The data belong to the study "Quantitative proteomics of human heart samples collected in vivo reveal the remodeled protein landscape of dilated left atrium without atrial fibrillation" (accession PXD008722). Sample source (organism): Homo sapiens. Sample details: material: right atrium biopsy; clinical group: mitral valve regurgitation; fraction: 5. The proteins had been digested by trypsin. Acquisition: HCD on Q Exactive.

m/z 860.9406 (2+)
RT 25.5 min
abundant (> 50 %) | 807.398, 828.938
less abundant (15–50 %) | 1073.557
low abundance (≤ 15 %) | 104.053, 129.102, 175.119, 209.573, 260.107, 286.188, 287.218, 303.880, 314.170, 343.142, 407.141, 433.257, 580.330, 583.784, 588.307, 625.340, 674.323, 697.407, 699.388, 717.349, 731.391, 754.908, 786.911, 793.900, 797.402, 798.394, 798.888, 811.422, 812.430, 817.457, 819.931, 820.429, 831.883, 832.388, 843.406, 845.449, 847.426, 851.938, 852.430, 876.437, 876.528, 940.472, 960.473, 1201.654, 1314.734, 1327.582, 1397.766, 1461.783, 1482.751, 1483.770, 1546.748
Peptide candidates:
#1 MQM(ox)LKLDKENAIDR, probability 0.50
#2 MQM(ox)LKLDKENALDR, probability 0.50
Measured neutral mass: 1719.867 Da
Assignments for the leading candidate:
104.053: M immonium
175.119: y1+
260.107: b2+
343.142: b3-CH4SO+
407.141: b3+
588.307: y5+
697.407: b6-CH4SO+
699.388: y12-CH4SO++
717.349: y6+
731.391: y12++
786.911: y13-NH3++
812.430: b7-CH4SO+
828.938: p-CH4SO++
845.449: y7+
851.938: p-H2O++
852.430: p-NH3++
876.437: b7+
960.473: y8+
1073.557: y9+
1201.654: y10+
1314.734: y11+
1397.766: y12-CH4SO+
1461.783: y12+
1546.748: b13+